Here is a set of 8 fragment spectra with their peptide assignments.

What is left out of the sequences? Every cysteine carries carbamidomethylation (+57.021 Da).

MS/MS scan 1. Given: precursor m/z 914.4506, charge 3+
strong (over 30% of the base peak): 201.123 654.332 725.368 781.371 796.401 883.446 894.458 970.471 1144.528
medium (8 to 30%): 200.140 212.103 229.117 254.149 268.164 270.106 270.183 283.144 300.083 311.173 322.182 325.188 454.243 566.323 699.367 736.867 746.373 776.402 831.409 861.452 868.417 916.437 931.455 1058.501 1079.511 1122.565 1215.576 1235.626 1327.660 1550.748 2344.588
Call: QAAFQSLGQFISTFASSSSAAGQFFR, high, 90%
Mods: none
Bonds covered: 11 of 25
Protein's organism: Danio rerio
Precursor neutral mass: 2740.330 Da
Order not shown by the fragments: Q1-L7, G8-Q9, F10-I11, S12-F14, G22-F24, F25-R26
Matched peaks: y2 (322.182), y5 (654.332), y6 (725.368), b7 (746.373), y7 (796.401), y8 (883.446), b9 (931.455), y9 (970.471), y11 (1144.528), y12 (1215.576), y15 (1550.748)

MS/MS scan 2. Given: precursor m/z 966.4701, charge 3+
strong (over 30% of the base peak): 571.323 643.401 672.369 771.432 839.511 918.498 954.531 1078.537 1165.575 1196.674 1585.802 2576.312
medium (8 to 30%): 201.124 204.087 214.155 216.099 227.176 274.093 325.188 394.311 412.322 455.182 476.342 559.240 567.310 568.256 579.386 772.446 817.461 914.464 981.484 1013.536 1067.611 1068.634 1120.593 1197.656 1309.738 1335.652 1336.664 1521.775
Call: DLSSPNQYDTGVALTGLSCFVTPDLAR, high, 90%
Mods: only the fixed ones
Bonds covered: 7 of 26
Protein's organism: Danio rerio
Precursor neutral mass: 2896.388 Da
Order not shown by the fragments: D1-T15, G16-L17, P23-R27
Matched peaks: a2 (201.124), y5 (571.323), y6 (672.369), y7 (771.432), y8 (918.498), y9 (1078.537), y10 (1165.575), y12 (1335.652), y12 isotope (1336.664)

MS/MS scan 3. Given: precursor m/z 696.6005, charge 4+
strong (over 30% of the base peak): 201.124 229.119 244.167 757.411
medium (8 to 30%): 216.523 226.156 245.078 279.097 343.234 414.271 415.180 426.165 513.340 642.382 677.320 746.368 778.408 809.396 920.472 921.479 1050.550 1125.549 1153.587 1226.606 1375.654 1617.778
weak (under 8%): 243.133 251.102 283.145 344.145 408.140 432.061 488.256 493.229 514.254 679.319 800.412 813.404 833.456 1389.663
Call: VEYTAFEDGLHLIEVFYDEVAVPK, high, 90%
Mods: none
Bonds covered: 11 of 23
Protein's organism: Danio rerio
Precursor neutral mass: 2782.373 Da
Order not shown by the fragments: V1-E2, Y3-T4, A5-L12, I13-E14, V15-F16, P23-K24
Matched peaks: a2 (201.124), y2-H2O (226.156), b2 (229.119), int(IE) (243.133), y2 (244.167), int(ED) (245.078), int(YD-CO) (251.102), int(YD) (279.097), y3 (343.234), int(DEV) (344.145), int(YDE) (408.140), y4 (414.271), int(EDGL) (415.180), int(FYD) (426.165), b4 (493.229), y5 (513.340), y6 (642.382), b12-H2O++ (679.319), y7 (757.411), b14++ (809.396), y8 (920.472), y8 isotope (921.479), b12 (1375.654), b14 (1617.778)

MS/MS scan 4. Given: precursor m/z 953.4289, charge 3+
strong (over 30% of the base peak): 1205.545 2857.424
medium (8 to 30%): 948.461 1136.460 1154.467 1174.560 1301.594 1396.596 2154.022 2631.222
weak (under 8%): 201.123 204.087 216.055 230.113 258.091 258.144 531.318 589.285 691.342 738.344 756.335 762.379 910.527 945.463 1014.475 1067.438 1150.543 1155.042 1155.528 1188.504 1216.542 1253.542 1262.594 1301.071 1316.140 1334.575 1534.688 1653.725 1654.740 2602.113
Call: SGLPLCEACHQASLEPCWACGDVIK, high, 90%
Mods: only the fixed ones
Bonds covered: 9 of 24
Protein's organism: Danio rerio
Precursor neutral mass: 2857.265 Da
Order not shown by the fragments: S1-L3, P4-Q11, S13-L14, P16-C17, G21-K25
Matched peaks: int(SL) (201.123), int(PC) (258.091), b3 (258.144), y5 (531.318), y6 (691.342), y7 (762.379), y8 (948.461), y10-NH3 (1188.504), y10 (1205.545), b11 (1253.542), y22++ (1301.071), y11 (1334.575), y13 (1534.688), b15 (1653.725), b15 isotope (1654.740)

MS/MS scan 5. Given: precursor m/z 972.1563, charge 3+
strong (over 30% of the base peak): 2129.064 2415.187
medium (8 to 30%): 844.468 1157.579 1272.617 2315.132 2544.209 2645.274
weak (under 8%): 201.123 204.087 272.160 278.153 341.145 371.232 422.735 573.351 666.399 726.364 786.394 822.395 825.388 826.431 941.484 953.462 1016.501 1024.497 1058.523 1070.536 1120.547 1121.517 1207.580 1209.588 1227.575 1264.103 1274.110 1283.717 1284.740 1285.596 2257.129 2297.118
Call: VGLTETGQPQIVMVCWVGDGVDELRR, high, 90%
Mods: only the fixed ones
Bonds covered: 9 of 25
Protein's organism: Danio rerio
Precursor neutral mass: 2913.447 Da
Order not shown by the fragments: V1-L3, P9-V17, G18-D19, G20-D22, E23-R26
Matched peaks: int(GLT) (272.160), b4 (371.232), y7++ (422.735), y4 (573.351), b8 (786.394), y7 (844.468), y8-H2O (941.484), y9 (1016.501), y19-NH3++ (1120.547), y20++ (1157.579), y22-NH3++ (1264.103), y22++ (1272.617), y18 (2129.064), y19 (2257.129), y20-NH3 (2297.118), y21 (2415.187), y22 (2544.209), y23 (2645.274)

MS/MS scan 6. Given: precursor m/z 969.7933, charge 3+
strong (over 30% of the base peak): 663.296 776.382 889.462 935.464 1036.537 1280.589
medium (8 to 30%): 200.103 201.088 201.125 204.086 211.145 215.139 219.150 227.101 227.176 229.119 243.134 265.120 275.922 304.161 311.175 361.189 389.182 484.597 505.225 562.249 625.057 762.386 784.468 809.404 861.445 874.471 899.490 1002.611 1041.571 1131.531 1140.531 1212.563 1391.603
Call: FVNPTNSEELFSYVDEFLLTEEER, high, 90%
Mods: none
Bonds covered: 9 of 23
Protein's organism: Danio rerio
Precursor neutral mass: 2906.358 Da
Order not shown by the fragments: F1-N3, P4-L10, F11-V14, D15-E16, E23-R24
Matched peaks: int(LT) (215.139), a2 (219.150), int(LL) (227.176), int(EL) (243.134), y2 (304.161), int(VNP) (311.175), b3 (361.189), y4 (562.249), y5 (663.296), y6 (776.382), y7 (889.462), y8 (1036.537), b10 (1131.531), y10 (1280.589)

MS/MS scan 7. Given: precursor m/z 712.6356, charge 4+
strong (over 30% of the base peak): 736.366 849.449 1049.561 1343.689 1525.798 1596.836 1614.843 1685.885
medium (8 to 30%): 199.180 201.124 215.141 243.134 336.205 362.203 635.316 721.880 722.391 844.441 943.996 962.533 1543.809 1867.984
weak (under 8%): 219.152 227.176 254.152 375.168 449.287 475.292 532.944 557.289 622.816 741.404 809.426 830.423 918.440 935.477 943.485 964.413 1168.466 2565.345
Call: VVHLLNDQHMGVVTAAISLITCLSQK, very high, 99%
Mods: only the fixed ones
Bonds covered: 15 of 25
Protein's organism: Danio rerio
Precursor neutral mass: 2846.513 Da
Order not shown by the fragments: V1-H3, L5-G11, S24-K26
Matched peaks: int(LL-CO) (199.180), int(VT) (201.124), int(IT) (215.141), int(LL) (227.176), b3 (336.205), y3 (362.203), int(ITC) (375.168), b4 (449.287), y4 (475.292), b11++ (622.816), y5 (635.316), b13++ (721.880), y6 (736.366), y7 (849.449), b18++ (943.485), y8 (962.533), y9 (1049.561), b12 (1343.689), b14-H2O (1525.798), b14 (1543.809), b15-H2O (1596.836), b15 (1614.843), b16 (1685.885), b18-H2O (1867.984)

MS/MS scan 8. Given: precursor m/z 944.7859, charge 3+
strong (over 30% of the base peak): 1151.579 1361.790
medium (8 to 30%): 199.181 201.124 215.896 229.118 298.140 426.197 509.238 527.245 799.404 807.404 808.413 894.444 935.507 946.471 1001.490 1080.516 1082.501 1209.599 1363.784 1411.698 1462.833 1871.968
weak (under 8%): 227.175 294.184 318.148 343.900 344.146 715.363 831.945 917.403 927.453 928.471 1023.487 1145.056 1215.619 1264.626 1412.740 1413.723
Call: LDTTNNQGYEWVFLAWSPDHSPVR, high, 90%
Mods: none
Bonds covered: 8 of 23
Protein's organism: Danio rerio
Precursor neutral mass: 2831.336 Da
Order not shown by the fragments: L1-D2, T3-Q7, G8-V12, P18-R24
Matched peaks: a2 (201.124), b2 (229.118), b5-H2O (527.245), y7 (807.404), y8 (894.444), y17++ (1023.487), y9 (1080.516), y10 (1151.579), y11 (1264.626), y12 (1411.698)

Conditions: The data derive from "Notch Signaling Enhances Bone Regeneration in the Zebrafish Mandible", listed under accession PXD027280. Source organism: Danio rerio. Peptides were generated by digestion with trypsin. Mass spectrometer: Q Exactive HF. Peaks come from MaxQuant's processed lists, in which most multiply charged fragments are given as 1+.